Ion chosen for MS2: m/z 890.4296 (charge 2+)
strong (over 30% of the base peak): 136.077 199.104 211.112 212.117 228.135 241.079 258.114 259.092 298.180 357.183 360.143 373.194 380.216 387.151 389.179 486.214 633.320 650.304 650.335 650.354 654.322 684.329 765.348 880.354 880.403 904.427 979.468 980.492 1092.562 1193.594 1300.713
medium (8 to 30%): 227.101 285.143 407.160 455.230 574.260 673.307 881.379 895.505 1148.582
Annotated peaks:
- 211.112: b2-NH3
- 228.135: b2
- 357.183: b3
- 360.143: int(EET)
- 387.151: int(QEE)
- 389.179: y3-NH3
- 486.214: b4
- 633.320: y5-NH3
- 650.335: y5
- 765.348: y6
- 880.403: y7
- 979.468: y8
- 1092.562: y9
- 1193.594: y10
Rank 1: VQEETTLVDDPFQMK [99%]
Mods: none
Calculated monoisotopic mass: 1778.8397 Da
Intensity explained: 43%
Cleavages seen: 9 of 14
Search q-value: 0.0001
Source protein: Splicing factor C9orf78 (C9orf78, Q9NZ63)
Residues: 58-72
Organism: Homo sapiens
Observed mass: 1778.845 Da

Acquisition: The sample is from Homo sapiens. Tryptic peptides from 4 µg cell lysate, injected onto 2 m monolithic silica C18 capillary column (100 µm i.d.), 8 h gradient at 500 nL/min, TripleTOF 5600. Conditions of this sample: material: induced pluripotent stem cells; strain: 32R1-P32. The sample was digested using trypsin. The spectra were recorded on TripleTOF 5600.